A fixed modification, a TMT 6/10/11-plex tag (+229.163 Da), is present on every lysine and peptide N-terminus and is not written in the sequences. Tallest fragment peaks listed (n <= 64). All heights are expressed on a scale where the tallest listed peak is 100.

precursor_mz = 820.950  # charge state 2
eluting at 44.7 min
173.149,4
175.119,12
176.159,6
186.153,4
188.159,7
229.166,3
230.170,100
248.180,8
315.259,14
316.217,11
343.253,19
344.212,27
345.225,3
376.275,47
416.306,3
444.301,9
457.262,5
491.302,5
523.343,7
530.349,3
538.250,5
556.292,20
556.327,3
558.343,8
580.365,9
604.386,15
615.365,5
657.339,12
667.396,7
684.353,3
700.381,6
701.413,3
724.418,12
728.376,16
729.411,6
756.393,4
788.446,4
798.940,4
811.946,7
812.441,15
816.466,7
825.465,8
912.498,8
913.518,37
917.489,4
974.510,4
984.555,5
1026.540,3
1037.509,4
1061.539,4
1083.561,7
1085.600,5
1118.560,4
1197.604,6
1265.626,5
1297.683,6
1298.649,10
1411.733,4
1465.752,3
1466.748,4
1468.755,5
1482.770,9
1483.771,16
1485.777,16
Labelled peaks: 230.170: whole tag; 315.259: a1; 343.253: b1; 376.275: y1; 416.306: a2; 444.301: b2; 523.343: y2; 530.349: a3; 558.343: b3; 580.365: y3; 615.365: b4; 667.396: y4; 701.413: a5; 724.418: y5; 729.411: b5; 811.946: p-H2O^2; 812.441: p-NH3^2; 825.465: y6; 912.498: y7; 917.489: b7; 974.510: b8; 1026.540: y8; 1061.539: b9; 1083.561: y9; 1118.560: b10; 1197.604: y10; 1265.626: b11; 1298.649: y11
Assignment: LTNGNSTGSGFK
Confidence in the match: 99%
Mods: only the fixed ones
Theoretical neutral mass: 1639.8935 Da
Matched intensity: 52%
Backbone bonds with an ion: 11 of 11
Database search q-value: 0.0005
Protein match: Tyrosine-protein kinase Abl (Abl, P00522)
Protein's organism: Drosophila melanogaster

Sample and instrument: Species: Drosophila melanogaster. Experimental condition: run type: fraction series; strain: w1118; material: thorax (skeletal muscle), male; mixed conditions: age 1 week and 8 weeks; fraction: 1. Proteins were subjected to digestion with trypsin. MS2 spectra: HCD, acquired on Orbitrap Fusion.